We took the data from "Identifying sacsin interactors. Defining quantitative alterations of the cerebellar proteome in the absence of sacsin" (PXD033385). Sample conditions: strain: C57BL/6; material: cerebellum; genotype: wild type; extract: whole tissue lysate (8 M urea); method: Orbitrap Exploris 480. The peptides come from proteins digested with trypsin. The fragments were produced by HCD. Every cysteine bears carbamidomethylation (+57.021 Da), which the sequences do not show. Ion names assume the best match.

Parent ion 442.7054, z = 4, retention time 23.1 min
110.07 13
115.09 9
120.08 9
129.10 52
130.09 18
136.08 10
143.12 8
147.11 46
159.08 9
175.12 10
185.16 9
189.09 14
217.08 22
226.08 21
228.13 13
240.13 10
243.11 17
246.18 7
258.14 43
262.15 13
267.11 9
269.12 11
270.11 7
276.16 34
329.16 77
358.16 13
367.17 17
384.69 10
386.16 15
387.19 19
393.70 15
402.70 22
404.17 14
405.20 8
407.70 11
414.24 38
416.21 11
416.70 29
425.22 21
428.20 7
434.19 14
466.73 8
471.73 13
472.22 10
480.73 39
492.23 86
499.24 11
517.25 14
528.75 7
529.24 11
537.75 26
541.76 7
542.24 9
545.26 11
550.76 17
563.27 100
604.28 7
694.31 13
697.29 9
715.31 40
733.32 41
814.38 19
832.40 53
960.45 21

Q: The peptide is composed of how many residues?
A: Number of residues: 15.

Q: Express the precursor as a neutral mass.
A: The value is 1766.792 Da, the product of (m/z − 1.00728) and 4.

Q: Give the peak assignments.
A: {"y1": 147.11, "y2": 276.16, "y3": 405.20, "y4": 492.23, "y5": 563.27, "y6": 694.31, "b2": 267.11, "b3": 404.17, "b4": 517.25, "b5": 604.28, "b6": 733.32, "b6^2+": 367.17, "b7": 832.40, "b7^2+": 416.70, "b8": 960.45, "b8^2+": 480.73, "b9^2+": 537.75, "y1-H2O": 129.10, "y1-NH3": 130.09, "y2-H2O": 258.14, "y3-H2O": 387.19, "y5-H2O": 545.26, "b3-H2O": 386.16, "b4-H2O": 499.24, "b6-H2O": 715.31, "b6-H2O^2+": 358.16, "b7-H2O": 814.38, "b7-H2O^2+": 407.70, "b8-H2O^2+": 471.73, "b9-H2O^2+": 528.75, "b9-NH3^2+": 529.24, "internal AS": 159.08, "internal SE-CO": 189.09, "internal SE": 217.08, "internal VQ": 228.13, "internal QN": 243.11, "H immonium": 110.07}

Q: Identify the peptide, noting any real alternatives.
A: EHHLSEVQNMASEEK (0.99)

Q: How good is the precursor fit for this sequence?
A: The calculated m/z comes out at 442.7046, for an error of +1.8 ppm.

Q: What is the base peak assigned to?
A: m/z 563.27 is identified as y5, representing the last 5 residues (ASEEK), charge 1+.

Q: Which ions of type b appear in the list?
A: b2, b3, b4, b5, b6, b7, b8 and b9.

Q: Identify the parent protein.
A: Isocitrate dehydrogenase [NAD] subunit beta, mitochondrial (IDH3B, O43837, Homo sapiens), residues 82 to 96; it is shared, with other genes numbering 1.